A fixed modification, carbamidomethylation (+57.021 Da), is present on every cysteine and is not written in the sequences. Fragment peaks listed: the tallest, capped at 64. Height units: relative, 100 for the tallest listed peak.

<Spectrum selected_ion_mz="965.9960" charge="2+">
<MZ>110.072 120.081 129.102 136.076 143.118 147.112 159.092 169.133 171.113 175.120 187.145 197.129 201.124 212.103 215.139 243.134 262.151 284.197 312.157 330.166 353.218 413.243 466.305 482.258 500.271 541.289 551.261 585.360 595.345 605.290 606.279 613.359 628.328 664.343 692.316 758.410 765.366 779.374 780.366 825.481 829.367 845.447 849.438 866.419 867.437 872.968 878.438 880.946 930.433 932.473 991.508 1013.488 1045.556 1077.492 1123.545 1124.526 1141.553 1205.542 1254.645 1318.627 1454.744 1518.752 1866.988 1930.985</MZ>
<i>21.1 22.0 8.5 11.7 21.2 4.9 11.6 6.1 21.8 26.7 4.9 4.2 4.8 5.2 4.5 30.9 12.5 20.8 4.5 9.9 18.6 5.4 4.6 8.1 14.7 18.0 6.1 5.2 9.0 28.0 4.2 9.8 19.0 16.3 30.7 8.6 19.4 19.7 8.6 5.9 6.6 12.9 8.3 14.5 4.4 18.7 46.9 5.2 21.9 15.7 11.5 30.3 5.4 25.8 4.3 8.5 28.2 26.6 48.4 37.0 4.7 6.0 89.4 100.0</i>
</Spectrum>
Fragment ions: 110.072 is immonium H | 120.081 is immonium F | 143.118 is a2 | 159.092 is immonium W | 171.113 is b2 | 175.120 is y1 | 284.197 is b3 | 312.157 is internal-LES-H2O | 330.166 is internal-LES | 413.243 is b4 | 482.258 is b5-H2O | 500.271 is b5 | 541.289 is y4-CH4SO | 585.360 is a6 | 595.345 is b6-H2O | 605.290 is y4 | 613.359 is b6 | 692.316 is y5 | 829.367 is y6 | 880.946 is y14++ | 930.433 is y7 | 1077.492 is y8 | 1141.553 is y9-CH4SO | 1205.542 is y9 | 1254.645 is y10-CH4SO | 1318.627 is y10 | 1518.752 is y12 | 1930.985 is prec
Rank 1: GILESILQFTHSPM(ox)WR [98%]
Modifications: oxidation on M14; Theoretical neutral mass: 1929.9771 Da; Intensity explained: 54%; Cleavages seen: 12 of 15; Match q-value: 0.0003; Protein: Cilia- and flagella-associated protein 36 (Tb10.70.1130, Q38B23); Residues: 5-20; Protein's organism: Trypanosoma brucei

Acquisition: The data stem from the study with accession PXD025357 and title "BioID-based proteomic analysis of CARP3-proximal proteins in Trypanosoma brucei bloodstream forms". This one is from Trypanosoma brucei. Sample details: material: cells; time: bloodstream form. Proteins were digested with trypsin. These spectra were measured on Q Exactive. The software merged each recognised isotope cluster into one peak at charge 1.